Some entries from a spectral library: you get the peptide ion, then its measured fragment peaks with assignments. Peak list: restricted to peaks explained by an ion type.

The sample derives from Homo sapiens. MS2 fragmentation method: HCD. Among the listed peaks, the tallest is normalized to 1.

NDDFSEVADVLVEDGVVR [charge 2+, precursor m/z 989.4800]
-----
120.081 (0.30) Imm-F
158.093 (0.07) y1-NH3
175.119 (0.29) y1
199.071 (0.03) int SE-H2O
202.084 (0.04) a2
212.067 (0.03) b2-H2O
213.051 (0.19) b2-NH3
217.081 (0.04) int SE
217.100 (0.03) int FS-H2O
230.077 (0.53) b2
235.108 (0.13) int FS
257.162 (0.09) y2-NH3
274.188 (0.10) y2
286.141 (0.03) int VAD
327.094 (0.09) b3-H2O
328.078 (0.12) b3-NH3
345.105 (0.51) b3
364.149 (0.03) int FSE
373.255 (0.03) y3
430.278 (1.00) y4
464.177 (0.04) a4
492.175 (0.08) b4
545.305 (0.16) y5
579.206 (0.03) b5
656.341 (0.03) y6-H2O
674.351 (0.32) y6
690.237 (0.03) b6-H2O
708.258 (0.07) b6
773.415 (0.42) y7
886.500 (0.34) y8
985.574 (0.24) y9
1100.602 (0.27) y10
1171.635 (0.53) y11
1270.692 (0.19) y12
1399.748 (0.04) y13
1486.768 (0.12) y14
-----
Probability: 0.90

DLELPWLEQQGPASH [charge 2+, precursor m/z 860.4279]
-----
110.072 (0.02) Imm-H
156.078 (0.11) y1
159.093 (0.02) Imm-W
201.125 (0.49) a2
215.141 (0.03) int LE-CO
225.100 (0.02) y2-H2O
229.120 (0.68) b2
243.110 (0.08) y2
243.136 (0.06) int LE
256.147 (0.09) int PW-CO
284.141 (0.21) int PW
330.168 (0.05) a3
340.153 (0.04) b3-H2O
358.163 (1.00) b3
397.226 (0.10) int LPW
411.201 (0.12) y4
443.253 (0.02) a4
450.212 (0.02) y5-H2O
468.223 (0.25) y5
471.249 (0.10) b4
526.270 (0.08) int ELPW
540.311 (0.01) a5
568.305 (0.03) b5
576.780 (0.03) y10++
578.272 (0.03) y6-H2O
579.257 (0.10) y6-NH3
596.284 (0.06) y6
616.302 (0.03) y11-H2O++
616.795 (0.05) y11-NH3++
625.306 (0.57) y11++
654.329 (0.04) int PWLEQ
681.848 (0.12) y12++
706.332 (0.04) y7-H2O
707.317 (0.11) y7-NH3
724.343 (0.08) y7
754.384 (0.04) b6
782.389 (0.07) int PWLEQQ
835.376 (0.06) y8-H2O
853.386 (0.21) y8
867.465 (0.03) b7
949.449 (0.02) y9-NH3
966.471 (0.23) y9
1152.552 (0.10) y10
1231.595 (0.04) y11-H2O
1232.583 (0.06) y11-NH3
1249.606 (0.85) y11
1362.694 (0.03) y12
-----
Probability: 0.99

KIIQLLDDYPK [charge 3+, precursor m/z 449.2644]
-----
129.103 (0.24) y1-H2O
130.087 (0.07) y1-NH3
136.076 (0.18) Imm-Y
147.114 (0.13) y1
199.181 (0.07) int II-CO
201.124 (0.03) int LD-CO
214.192 (0.03) a2
224.176 (0.03) b2-H2O
226.156 (0.15) y2-H2O
227.176 (0.03) int II
229.119 (0.04) int LD
231.062 (0.03) int DD
233.165 (0.03) b4-H2O++
242.150 (0.15) int IQ
242.170 (0.03) b4++
244.167 (0.92) y2
327.277 (0.07) a3
337.261 (0.04) b3-H2O
344.147 (0.06) int LDD
355.234 (0.14) int IIQ
355.272 (0.14) b3
394.127 (0.03) int DDY
407.230 (0.22) y3
455.334 (0.04) a4
465.321 (0.05) b4-H2O
466.305 (0.22) b4-NH3
483.331 (0.30) b4
522.259 (0.23) y4
568.421 (0.14) a5
578.403 (0.04) b5-H2O
579.392 (0.18) b5-NH3
596.415 (0.48) b5
619.272 (0.05) y5-H2O
637.285 (1.00) y5
750.369 (0.31) y6
863.455 (0.06) y7
-----
Probability: 0.99

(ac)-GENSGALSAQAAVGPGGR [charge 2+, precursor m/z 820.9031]
-----
100.040 (0.12) b1
101.072 (0.06) Imm-Q
102.056 (0.09) Imm-E
112.087 (0.04) Imm-R-NH3
127.086 (0.05) int GP-CO
155.081 (0.06) int GP
158.092 (0.05) y1-NH3
175.119 (0.18) y1
184.072 (0.06) int NS-H2O
201.123 (0.05) int LS
202.082 (0.10) int NS
216.098 (0.07) int SGA
226.082 (0.12) int EN-H2O
229.082 (0.15) b2
232.141 (0.04) y2
244.092 (0.10) int EN
325.116 (0.09) b3-H2O
330.140 (0.04) int NSGA
343.124 (0.26) b3
369.188 (0.07) y4-NH3
386.214 (0.21) y4
412.146 (0.25) b4-H2O
426.209 (0.17) y5-NH3
430.157 (0.23) b4
443.236 (1.00) y5
469.168 (0.61) b5-H2O
487.178 (0.35) b5
540.205 (0.11) b6-H2O
541.190 (0.13) b6-NH3
542.304 (0.28) y6
558.216 (0.43) b6
613.342 (0.27) y7
671.293 (0.06) b7
684.379 (0.29) y8
795.412 (0.07) y9-NH3
812.439 (0.25) y9
883.475 (0.30) y10
970.507 (0.71) y11
1028.466 (0.05) b11
1083.593 (0.36) y12
1154.628 (0.10) y13
1211.648 (0.17) y14
-----
Probability: 0.99

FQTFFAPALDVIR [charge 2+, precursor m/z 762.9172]
-----
120.081 (1.00) Imm-F
175.118 (0.13) y1
259.107 (0.13) b2-NH3
276.133 (0.42) b2
359.170 (0.19) b3-H2O
377.181 (0.14) b3
387.271 (0.12) y3
396.189 (0.07) int TFF
467.225 (0.07) int TFFA
506.239 (0.06) b4-H2O
783.470 (0.67) y7
854.507 (0.43) y8
1001.578 (0.45) y9
1148.643 (0.24) y10
1249.687 (0.47) y11
-----
Probability: 0.99